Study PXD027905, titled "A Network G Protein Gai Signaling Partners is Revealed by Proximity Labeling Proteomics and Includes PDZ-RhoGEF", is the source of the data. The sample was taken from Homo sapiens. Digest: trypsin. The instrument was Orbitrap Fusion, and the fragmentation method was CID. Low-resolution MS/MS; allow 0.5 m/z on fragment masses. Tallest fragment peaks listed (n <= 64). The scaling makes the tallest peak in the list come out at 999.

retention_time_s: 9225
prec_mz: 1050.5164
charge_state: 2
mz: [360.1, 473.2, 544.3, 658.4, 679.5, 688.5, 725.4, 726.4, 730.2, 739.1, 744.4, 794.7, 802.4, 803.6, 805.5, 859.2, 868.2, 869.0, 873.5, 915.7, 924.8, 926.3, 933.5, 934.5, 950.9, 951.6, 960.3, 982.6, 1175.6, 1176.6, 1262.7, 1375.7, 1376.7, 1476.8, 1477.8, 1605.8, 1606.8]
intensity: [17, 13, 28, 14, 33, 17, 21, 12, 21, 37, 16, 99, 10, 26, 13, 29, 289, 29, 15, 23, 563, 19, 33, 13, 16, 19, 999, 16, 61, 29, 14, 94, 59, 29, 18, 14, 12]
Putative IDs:
1. [TMT6plex]-ADLEM[Oxidation]QIESLTEELAY - 90%
Mods: a TMT 6/10/11-plex tag on the N-terminus and oxidation on M5; Chemical formula: C88[13C]4H147N18[15N]O34S; Calculated mass: 2099.0183 Da; Mass error: -0.0 ppm; Bond coverage: 7 of 15; Source protein: Keratin, type I cytoskeletal 10 (KRT10, P13645); Location: 267-282; Protein's organism: Homo sapiens; Precursor neutral mass: 2099.018 Da; Peptide ends: one end was not made by the enzyme; Stretches of unproven order: A1-E4, M5-Q6, I7-E8, E13-Y16
Identified fragments: y6 at 725.4 | b4 at 658.4 | b6 at 933.5 | b8 at 1175.6 | b9 at 1262.7 | b10 at 1375.7 | b11 at 1476.8 | b12 at 1605.8 | y6 13C at 726.4 | b6 13C at 934.5 | b8 13C at 1176.6 | b10 13C at 1376.7 | b11 13C at 1477.8 | b12 13C at 1606.8